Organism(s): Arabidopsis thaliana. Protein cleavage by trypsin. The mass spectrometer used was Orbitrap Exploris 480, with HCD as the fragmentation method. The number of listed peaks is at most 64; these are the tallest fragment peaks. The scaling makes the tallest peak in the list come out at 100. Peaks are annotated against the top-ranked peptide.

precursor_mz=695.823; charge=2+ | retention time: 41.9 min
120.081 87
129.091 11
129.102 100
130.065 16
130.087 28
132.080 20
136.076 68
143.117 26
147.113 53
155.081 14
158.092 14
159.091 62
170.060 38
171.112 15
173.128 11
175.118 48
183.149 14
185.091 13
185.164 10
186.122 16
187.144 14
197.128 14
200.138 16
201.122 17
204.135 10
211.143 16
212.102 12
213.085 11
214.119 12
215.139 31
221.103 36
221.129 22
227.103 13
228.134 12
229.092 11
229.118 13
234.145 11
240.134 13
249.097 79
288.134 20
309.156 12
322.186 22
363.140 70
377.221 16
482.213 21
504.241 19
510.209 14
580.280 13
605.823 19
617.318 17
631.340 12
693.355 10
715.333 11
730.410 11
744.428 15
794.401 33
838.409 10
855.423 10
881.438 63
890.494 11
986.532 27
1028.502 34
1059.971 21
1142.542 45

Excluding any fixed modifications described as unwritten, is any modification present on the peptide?
Yes. Modification(s): cyclisation to pyroglutamate on the N-terminus.

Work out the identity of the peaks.
y1 at 175.118; y2 at 322.186; y5 at 693.355; y6 at 794.401; y7 at 881.438; y8 at 1028.502; y9 at 1142.542; b2 at 249.097; b3 at 363.140; b4 at 510.209; y1-NH3 at 158.092; a2 at 221.103; a4 at 482.213; imm F at 120.081

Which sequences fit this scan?
[Gln->pyro-Glu]-QHNFSTIEEFR
Conf.: very high, 99%
Other possibilities: n/a

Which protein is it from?
Dihydropyrimidine dehydrogenase (NADP(+)), chloroplastic (PYD1, Q9LVI9), residues 364 to 374; it is shared, with other genes numbering 2.

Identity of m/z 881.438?
The identity of the m/z 881.438 peak is y7: the last 7 residues (STIEEFR), charge 1+.

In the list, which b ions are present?
b2, b3 and b4.

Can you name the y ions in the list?
y1, y2, y5, y6, y7, y8 and y9.